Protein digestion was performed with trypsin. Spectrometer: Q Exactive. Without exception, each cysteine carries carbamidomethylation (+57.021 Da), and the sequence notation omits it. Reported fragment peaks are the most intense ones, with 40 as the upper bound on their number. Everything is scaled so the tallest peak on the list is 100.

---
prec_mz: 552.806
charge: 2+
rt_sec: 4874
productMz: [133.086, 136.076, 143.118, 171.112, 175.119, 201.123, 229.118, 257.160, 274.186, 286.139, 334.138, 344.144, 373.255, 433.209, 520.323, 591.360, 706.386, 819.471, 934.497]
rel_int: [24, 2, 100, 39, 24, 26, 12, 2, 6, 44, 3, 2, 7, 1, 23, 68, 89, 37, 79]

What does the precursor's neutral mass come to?
Evaluating 2 × (m/z − 1.00728) gives 1103.597 Da.

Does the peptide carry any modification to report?
No, none to report.

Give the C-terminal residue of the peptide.
Arginine (R).

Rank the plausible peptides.
GLDLDAFVVR (0.99)

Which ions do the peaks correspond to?
y1 (175.119); y2 (274.186); y3 (373.255); y4 (520.323); y5 (591.360); y6 (706.386); y7 (819.471); y8 (934.497); b2 (171.112); b3 (286.139); y2-NH3 (257.160); a2 (143.118); internal LD-CO (201.123); internal LD (229.118); internal DAF (334.138); internal DLD (344.144); internal DAFV (433.209)

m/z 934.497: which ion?
m/z 934.497 corresponds to y8, i.e. the last 8 residues (DLDAFVVR), charge 1+.

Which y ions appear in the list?
y1, y2, y3, y4, y5, y6, y7 and y8.

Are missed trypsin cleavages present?
There are none.

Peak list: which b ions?
b2 and b3.